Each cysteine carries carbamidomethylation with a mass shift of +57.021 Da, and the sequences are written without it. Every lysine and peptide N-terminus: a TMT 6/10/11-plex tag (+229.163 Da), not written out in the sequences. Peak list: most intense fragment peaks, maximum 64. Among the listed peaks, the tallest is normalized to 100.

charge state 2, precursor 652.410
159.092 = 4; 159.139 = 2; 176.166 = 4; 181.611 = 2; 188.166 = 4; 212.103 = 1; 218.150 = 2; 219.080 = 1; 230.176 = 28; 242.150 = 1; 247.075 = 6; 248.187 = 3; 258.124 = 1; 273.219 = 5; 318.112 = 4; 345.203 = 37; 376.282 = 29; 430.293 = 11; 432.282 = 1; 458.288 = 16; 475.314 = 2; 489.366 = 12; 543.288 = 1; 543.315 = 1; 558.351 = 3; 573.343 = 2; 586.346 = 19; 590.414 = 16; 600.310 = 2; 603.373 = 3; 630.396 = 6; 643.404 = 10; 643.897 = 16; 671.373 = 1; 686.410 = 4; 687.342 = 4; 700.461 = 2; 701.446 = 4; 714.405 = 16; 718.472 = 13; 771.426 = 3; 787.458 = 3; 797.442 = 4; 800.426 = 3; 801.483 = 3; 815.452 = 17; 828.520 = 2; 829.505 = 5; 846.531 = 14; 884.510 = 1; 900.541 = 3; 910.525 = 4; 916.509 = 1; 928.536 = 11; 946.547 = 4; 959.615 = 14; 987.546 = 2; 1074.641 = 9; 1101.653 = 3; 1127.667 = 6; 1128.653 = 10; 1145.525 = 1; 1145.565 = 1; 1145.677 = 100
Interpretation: DIQQTIK 0.99
Mods: only the fixed ones
Calculated mass: 1302.7913 Da
Intensity explained: 54%
Organism: Escherichia coli
Order not fixed by the main ion series: none
Assignments:
- 345.20: b1
- 376.28: y1
- 430.29: a2
- 458.29: b2
- 489.37: y2
- 558.35: a3
- 586.35: b3
- 590.41: y3
- 643.40: precursor-18^2
- 643.90: precursor-17^2
- 686.41: a4
- 700.46: y4-18
- 701.45: y4-17
- 714.41: b4
- 718.47: y4
- 787.46: a5
- 797.44: b5-18
- 815.45: b5
- 828.52: y5-18
- 829.51: y5-17
- 846.53: y5
- 900.54: a6
- 910.53: b6-18
- 928.54: b6
- 959.62: y6

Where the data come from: Taxon: Escherichia coli. The sample: strain: DH5-alpha; material: cell lysate digest; medium: LB broth. For digestion, trypsin was used. Run on Orbitrap Fusion, fragmented with HCD.